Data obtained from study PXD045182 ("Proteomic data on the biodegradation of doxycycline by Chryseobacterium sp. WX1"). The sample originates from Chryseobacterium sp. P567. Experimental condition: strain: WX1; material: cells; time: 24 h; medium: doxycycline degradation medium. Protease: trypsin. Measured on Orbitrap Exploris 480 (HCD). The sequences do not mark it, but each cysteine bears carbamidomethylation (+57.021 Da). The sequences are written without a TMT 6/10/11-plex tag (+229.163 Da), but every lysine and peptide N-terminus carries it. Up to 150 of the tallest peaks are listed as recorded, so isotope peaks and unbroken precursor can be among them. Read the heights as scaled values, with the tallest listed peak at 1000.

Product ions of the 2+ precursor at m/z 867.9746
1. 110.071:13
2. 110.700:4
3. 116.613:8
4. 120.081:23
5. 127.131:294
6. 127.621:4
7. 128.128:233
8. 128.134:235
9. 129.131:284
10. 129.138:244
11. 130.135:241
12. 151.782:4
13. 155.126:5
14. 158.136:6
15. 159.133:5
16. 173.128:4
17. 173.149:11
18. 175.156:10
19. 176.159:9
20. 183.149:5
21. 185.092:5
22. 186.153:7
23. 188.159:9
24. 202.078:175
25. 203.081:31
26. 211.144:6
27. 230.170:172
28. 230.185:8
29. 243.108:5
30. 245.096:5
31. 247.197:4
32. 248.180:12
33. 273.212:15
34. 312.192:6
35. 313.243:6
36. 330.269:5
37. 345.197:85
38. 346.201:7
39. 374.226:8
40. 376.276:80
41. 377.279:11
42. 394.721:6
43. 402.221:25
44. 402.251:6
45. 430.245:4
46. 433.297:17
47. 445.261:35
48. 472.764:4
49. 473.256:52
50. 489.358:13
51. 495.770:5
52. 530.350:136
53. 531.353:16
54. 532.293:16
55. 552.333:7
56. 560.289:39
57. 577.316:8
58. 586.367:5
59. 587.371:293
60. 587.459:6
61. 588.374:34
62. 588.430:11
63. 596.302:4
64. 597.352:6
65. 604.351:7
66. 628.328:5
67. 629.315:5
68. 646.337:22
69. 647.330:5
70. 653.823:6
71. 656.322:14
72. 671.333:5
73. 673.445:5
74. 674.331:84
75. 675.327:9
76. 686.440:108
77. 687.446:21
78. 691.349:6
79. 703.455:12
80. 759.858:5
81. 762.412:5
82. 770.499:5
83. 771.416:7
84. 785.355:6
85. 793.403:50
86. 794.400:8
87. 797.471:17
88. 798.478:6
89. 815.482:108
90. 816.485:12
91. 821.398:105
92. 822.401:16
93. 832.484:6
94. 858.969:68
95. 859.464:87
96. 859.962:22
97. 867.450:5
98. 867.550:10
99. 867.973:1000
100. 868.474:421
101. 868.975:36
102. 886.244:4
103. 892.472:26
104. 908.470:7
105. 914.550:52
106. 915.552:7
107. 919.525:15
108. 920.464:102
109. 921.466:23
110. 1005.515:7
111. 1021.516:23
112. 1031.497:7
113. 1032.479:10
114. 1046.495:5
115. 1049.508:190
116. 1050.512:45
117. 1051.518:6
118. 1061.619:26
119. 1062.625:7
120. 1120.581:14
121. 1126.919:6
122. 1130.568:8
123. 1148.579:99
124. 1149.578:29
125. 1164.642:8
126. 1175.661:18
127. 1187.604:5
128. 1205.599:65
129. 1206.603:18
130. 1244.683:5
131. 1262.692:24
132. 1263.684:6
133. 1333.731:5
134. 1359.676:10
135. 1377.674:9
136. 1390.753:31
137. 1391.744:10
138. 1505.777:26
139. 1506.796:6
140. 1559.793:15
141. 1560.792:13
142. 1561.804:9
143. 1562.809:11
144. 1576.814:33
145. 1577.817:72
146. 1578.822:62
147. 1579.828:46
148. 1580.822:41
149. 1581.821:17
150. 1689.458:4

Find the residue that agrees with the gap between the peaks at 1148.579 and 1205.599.
The two peaks differ by 57.020; this matches glycine (G), residue mass 57.021.

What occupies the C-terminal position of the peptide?
Lysine [K].

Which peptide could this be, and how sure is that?
DGASNFVEVGPGK [firm, 99%]

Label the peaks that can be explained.
ion	m/z
y1	376.276
y2	433.297
y3	530.350
y4	587.371
y5	686.440
y6	815.482
y7	914.550
y8	1061.619
y9	1175.661
y10	1262.692
y11	1333.731
y12	1390.753
b1	345.197
b2	402.221
b3	473.256
b4	560.289
b5	674.331
b6	821.398
b7	920.464
b8	1049.508
b9	1148.579
b10	1205.599
b12	1359.676
y6-H2O	797.471
y10-H2O	1244.683
b5-H2O	656.322
b8-H2O	1031.497
b8-NH3	1032.479
b9-H2O	1130.568
a2	374.226
a3	445.261
a4	532.293
a5	646.337
a6	793.403
a7	892.472
a8	1021.516
a9	1120.581
parent-H2O(2+)	858.969
parent-NH3(2+)	859.464
parent(2+)	867.973
imm F	120.081
tag ion	230.170
reporter ion	127.131
reporter ion	128.128
reporter ion	128.134
reporter ion	129.131
reporter ion	129.138
reporter ion	130.135
b1 M+1	346.201
y1 M+1	377.279
y3 M+1	531.353
y4 M+1	588.374
y5 M+1	687.446
a6 M+1	794.400
y6-H2O M+1	798.478
y6 M+1	816.485
b6 M+1	822.401
parent-NH3(2+) M+1	859.962
parent(2+) M+1	868.474
parent(2+) M+2	868.975
y7 M+1	915.552
b7 M+1	921.466
b8 M+1	1050.512
b8 M+2	1051.518
y8 M+1	1062.625
b9 M+1	1149.578
b10 M+1	1206.603
y10 M+1	1263.684

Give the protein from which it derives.
Malonyl CoA-acyl carrier protein transacylase (AOB46_14740, A0A0N0ZTL9, Chryseobacterium indologenes), residues 260 to 272; the same sequence is also encoded elsewhere (other genes: 1).